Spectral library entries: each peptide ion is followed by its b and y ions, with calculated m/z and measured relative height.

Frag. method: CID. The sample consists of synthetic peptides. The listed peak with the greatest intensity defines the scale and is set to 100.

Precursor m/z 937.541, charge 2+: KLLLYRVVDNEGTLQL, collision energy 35
- MZ=260.160|INT=1 = y2
- MZ=355.270|INT=2 = b3
- MZ=373.245|INT=3 = y3
- MZ=468.354|INT=3 = b4
- MZ=474.292|INT=1 = y4
- MZ=493.331|INT=1 = b8²⁺
- MZ=531.314|INT=2 = y5
- MZ=550.845|INT=1 = b9²⁺
- MZ=607.866|INT=3 = b10²⁺
- MZ=622.336|INT=1 = y11²⁺
- MZ=631.418|INT=5 = b5
- MZ=660.356|INT=4 = y6
- MZ=672.388|INT=5 = b11²⁺
- MZ=700.898|INT=2 = b12²⁺
- MZ=751.422|INT=21 = b13²⁺
- MZ=760.409|INT=1 = y13²⁺
- MZ=774.399|INT=14 = y7
- MZ=787.519|INT=10 = b6
- MZ=807.964|INT=57 = b14²⁺
- MZ=816.951|INT=18 = y14²⁺
- MZ=871.994|INT=100 = b15²⁺
- MZ=886.587|INT=13 = b7
- MZ=889.426|INT=7 = y8
- MZ=985.656|INT=43 = b8
- MZ=988.495|INT=3 = y9
- MZ=1087.563|INT=2 = y10
- MZ=1100.683|INT=46 = b9
- MZ=1214.726|INT=11 = b10
- MZ=1243.664|INT=6 = y11
- MZ=1343.768|INT=22 = b11
- MZ=1400.790|INT=5 = b12
- MZ=1406.727|INT=6 = y12
- MZ=1501.837|INT=11 = b13
- MZ=1519.812|INT=4 = y13
- MZ=1614.921|INT=22 = b14
- MZ=1632.896|INT=4 = y14
- MZ=1742.980|INT=1 = b15
- MZ=1745.980|INT=1 = y15

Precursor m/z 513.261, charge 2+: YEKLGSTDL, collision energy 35
- MZ=247.129|INT=9 = y2
- MZ=293.113|INT=42 = b2
- MZ=296.160|INT=1 = b5²⁺
- MZ=348.177|INT=3 = y3
- MZ=367.208|INT=1 = y7²⁺
- MZ=390.200|INT=1 = b7²⁺
- MZ=421.208|INT=6 = b3
- MZ=431.729|INT=1 = y8²⁺
- MZ=435.209|INT=4 = y4
- MZ=447.714|INT=47 = b8²⁺
- MZ=492.230|INT=6 = y5
- MZ=534.292|INT=9 = b4
- MZ=591.314|INT=7 = b5
- MZ=605.314|INT=15 = y6
- MZ=678.346|INT=5 = b6
- MZ=733.409|INT=100 = y7
- MZ=779.393|INT=8 = b7
- MZ=862.452|INT=10 = y8
- MZ=894.420|INT=14 = b8

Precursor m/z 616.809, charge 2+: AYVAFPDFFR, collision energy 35
- MZ=175.119|INT=1 = y1
- MZ=235.108|INT=15 = b2
- MZ=322.187|INT=2 = y2
- MZ=334.176|INT=30 = b3
- MZ=341.171|INT=1 = y5²⁺
- MZ=405.213|INT=25 = b4
- MZ=414.706|INT=2 = y6²⁺
- MZ=469.256|INT=1 = y3
- MZ=499.758|INT=15 = y8²⁺
- MZ=552.282|INT=64 = b5
- MZ=581.290|INT=1 = y9²⁺
- MZ=584.283|INT=2 = y4
- MZ=649.334|INT=1 = b6
- MZ=681.336|INT=100 = y5
- MZ=764.361|INT=1 = b7
- MZ=828.404|INT=60 = y6
- MZ=899.441|INT=54 = y7
- MZ=911.430|INT=2 = b8
- MZ=998.509|INT=21 = y8
- MZ=1058.498|INT=2 = b9

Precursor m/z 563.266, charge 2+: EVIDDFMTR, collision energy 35
- MZ=175.119|INT=10 = y1
- MZ=229.118|INT=11 = b2
- MZ=276.167|INT=17 = y2
- MZ=335.155|INT=1 = y5²⁺
- MZ=342.202|INT=3 = b3
- MZ=392.668|INT=1 = y6²⁺
- MZ=407.207|INT=22 = y3
- MZ=449.210|INT=32 = y7²⁺
- MZ=457.229|INT=2 = b4
- MZ=498.745|INT=2 = y8²⁺
- MZ=554.276|INT=100 = y4
- MZ=572.256|INT=1 = b5
- MZ=669.302|INT=14 = y5
- MZ=719.325|INT=1 = b6
- MZ=784.329|INT=33 = y6
- MZ=850.365|INT=1 = b7
- MZ=897.413|INT=15 = y7
- MZ=951.413|INT=2 = b8
- MZ=996.482|INT=1 = y8

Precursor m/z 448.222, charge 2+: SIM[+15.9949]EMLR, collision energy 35
- MZ=175.119|INT=6 = y1
- MZ=201.123|INT=24 = b2
- MZ=288.203|INT=5 = y2
- MZ=348.159|INT=46 = b3
- MZ=348.164|INT=46 = y5²⁺
- MZ=404.706|INT=3 = y6²⁺
- MZ=419.243|INT=15 = y3
- MZ=477.201|INT=3 = b4
- MZ=548.286|INT=28 = y4
- MZ=608.242|INT=3 = b5
- MZ=695.321|INT=100 = y5
- MZ=721.326|INT=4 = b6
- MZ=808.406|INT=1 = y6

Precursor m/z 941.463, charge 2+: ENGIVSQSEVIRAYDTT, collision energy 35
- MZ=301.114|INT=2 = b3
- MZ=336.140|INT=2 = y3
- MZ=414.198|INT=6 = b4
- MZ=499.203|INT=5 = y4
- MZ=513.267|INT=7 = b5
- MZ=534.272|INT=4 = y9²⁺
- MZ=570.241|INT=6 = y5
- MZ=600.299|INT=3 = b6
- MZ=656.846|INT=3 = b12²⁺
- MZ=685.333|INT=2 = y12²⁺
- MZ=692.365|INT=23 = b13²⁺
- MZ=726.342|INT=100 = y6
- MZ=728.357|INT=10 = b7
- MZ=734.868|INT=2 = y13²⁺
- MZ=773.897|INT=26 = b14²⁺
- MZ=791.410|INT=3 = y14²⁺
- MZ=815.389|INT=6 = b8
- MZ=819.920|INT=4 = y15²⁺
- MZ=831.410|INT=61 = b15²⁺
- MZ=839.426|INT=43 = y7
- MZ=881.934|INT=86 = b16²⁺
- MZ=938.494|INT=1 = y8
- MZ=944.432|INT=1 = b9
- MZ=1043.500|INT=10 = b10
- MZ=1067.537|INT=11 = y9
- MZ=1154.569|INT=21 = y10
- MZ=1156.584|INT=34 = b11
- MZ=1282.627|INT=12 = y11
- MZ=1312.686|INT=22 = b12
- MZ=1369.659|INT=54 = y12
- MZ=1383.723|INT=20 = b13
- MZ=1468.728|INT=21 = y13
- MZ=1546.786|INT=16 = b14
- MZ=1581.812|INT=1 = y14
- MZ=1638.833|INT=1 = y15
- MZ=1661.813|INT=2 = b15

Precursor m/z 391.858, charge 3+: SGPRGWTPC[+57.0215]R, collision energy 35
- MZ=145.061|INT=3 = b2
- MZ=175.119|INT=3 = y1
- MZ=199.611|INT=1 = b4²⁺
- MZ=216.605|INT=33 = y3²⁺
- MZ=228.122|INT=1 = b5²⁺
- MZ=242.114|INT=2 = b3
- MZ=267.129|INT=9 = y4²⁺
- MZ=321.161|INT=9 = b6²⁺
- MZ=335.150|INT=6 = y2
- MZ=360.168|INT=1 = y5²⁺
- MZ=371.685|INT=77 = b7²⁺
- MZ=398.215|INT=1 = b4
- MZ=420.212|INT=1 = b8²⁺
- MZ=432.202|INT=100 = y3
- MZ=455.236|INT=1 = b5
- MZ=466.730|INT=1 = y7²⁺
- MZ=500.227|INT=1 = b9²⁺
- MZ=515.256|INT=26 = y8²⁺
- MZ=533.250|INT=9 = y4
- MZ=543.767|INT=2 = y9²⁺
- MZ=641.315|INT=4 = b6
- MZ=719.329|INT=1 = y5
- MZ=742.363|INT=9 = b7
- MZ=776.351|INT=1 = y6

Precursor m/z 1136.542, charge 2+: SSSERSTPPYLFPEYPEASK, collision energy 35
- MZ=391.146|INT=1 = b4
- MZ=434.225|INT=1 = y4
- MZ=531.277|INT=23 = y5
- MZ=546.751|INT=1 = b10²⁺
- MZ=547.247|INT=3 = b5
- MZ=603.293|INT=1 = b11²⁺
- MZ=634.279|INT=3 = b6
- MZ=672.330|INT=1 = y11²⁺
- MZ=694.341|INT=21 = y6
- MZ=725.354|INT=1 = b13²⁺
- MZ=735.327|INT=16 = b7
- MZ=769.382|INT=1 = y13²⁺
- MZ=789.875|INT=1 = b14²⁺
- MZ=823.383|INT=2 = y7
- MZ=832.380|INT=1 = b8
- MZ=863.422|INT=1 = y15²⁺
- MZ=871.407|INT=2 = b15²⁺
- MZ=919.933|INT=1 = b16²⁺
- MZ=920.436|INT=82 = y8
- MZ=929.432|INT=1 = b9
- MZ=941.473|INT=9 = y16²⁺
- MZ=984.455|INT=1 = b17²⁺
- MZ=1005.994|INT=5 = y17²⁺
- MZ=1019.973|INT=5 = b18²⁺
- MZ=1049.510|INT=7 = y18²⁺
- MZ=1063.489|INT=4 = b19²⁺
- MZ=1067.504|INT=31 = y9
- MZ=1092.496|INT=13 = b10
- MZ=1180.589|INT=8 = y10
- MZ=1205.580|INT=37 = b11
- MZ=1343.652|INT=1 = y11
- MZ=1352.648|INT=100 = b12
- MZ=1440.705|INT=3 = y12
- MZ=1449.701|INT=1 = b13
- MZ=1537.757|INT=24 = y13
- MZ=1578.743|INT=22 = b14
- MZ=1638.805|INT=2 = y14
- MZ=1725.837|INT=2 = y15
- MZ=1741.807|INT=22 = b15
- MZ=1838.859|INT=1 = b16
- MZ=1967.902|INT=4 = b17